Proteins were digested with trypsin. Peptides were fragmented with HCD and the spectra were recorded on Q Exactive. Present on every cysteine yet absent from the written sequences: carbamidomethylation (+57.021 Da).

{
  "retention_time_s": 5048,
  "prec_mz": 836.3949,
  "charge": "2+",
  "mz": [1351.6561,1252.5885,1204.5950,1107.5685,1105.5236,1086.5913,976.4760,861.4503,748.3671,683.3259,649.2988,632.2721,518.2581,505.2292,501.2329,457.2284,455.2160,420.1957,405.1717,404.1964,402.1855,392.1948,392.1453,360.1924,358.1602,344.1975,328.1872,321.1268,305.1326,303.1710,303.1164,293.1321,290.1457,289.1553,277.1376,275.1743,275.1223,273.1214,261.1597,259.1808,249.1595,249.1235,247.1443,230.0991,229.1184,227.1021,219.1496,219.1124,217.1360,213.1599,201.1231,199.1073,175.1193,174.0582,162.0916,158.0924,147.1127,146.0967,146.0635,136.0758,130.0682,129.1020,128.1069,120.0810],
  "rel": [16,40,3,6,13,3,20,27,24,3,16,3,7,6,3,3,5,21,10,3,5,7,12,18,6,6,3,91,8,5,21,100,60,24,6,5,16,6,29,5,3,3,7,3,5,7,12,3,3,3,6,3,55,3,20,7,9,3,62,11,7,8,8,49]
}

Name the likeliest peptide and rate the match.
[Delta:H(2)C(2)]-M[Oxidation]FVFEDIVMLDDR
Chance of being right: 0.85
Other contenders: other (confidence 0.15)

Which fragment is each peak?
y1 = 175.1193, y2 = 290.1457, y3 = 405.1717, y4 = 518.2581, y5 = 649.2988, y6 = 748.3671, y7 = 861.4503, y8 = 976.4760, y9 = 1105.5236, y10 = 1252.5885, y11 = 1351.6561, b1 = 174.0582, b2 = 321.1268, b3 = 420.1957, y1-NH3 = 158.0924, y2-NH3 = 273.1214, y4-NH3 = 501.2329, y5-NH3 = 632.2721, b2-H2O = 303.1164, b3-H2O = 402.1855, a1 = 146.0635, a2 = 293.1321, internal DI-CO = 201.1231, internal IV = 213.1599, internal FV-CO = 219.1496, internal DI = 229.1184, internal FV = 247.1443, internal DIV = 328.1872, internal IVM = 344.1975, internal EDI = 358.1602, internal FED = 392.1453, internal EDIV = 457.2284, internal FEDI = 505.2292, imm F = 120.0810

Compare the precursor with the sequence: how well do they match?
Against the calculated m/z of 836.3915, the error is +4.1 ppm.

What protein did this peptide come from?
Flagellar motor switch protein FliG (fliG, F7IVH0), residues 250 to 262.

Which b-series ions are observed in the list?
b1, b2 and b3.

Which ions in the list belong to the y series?
y1, y2, y3, y4, y5, y6, y7, y8, y9, y10 and y11.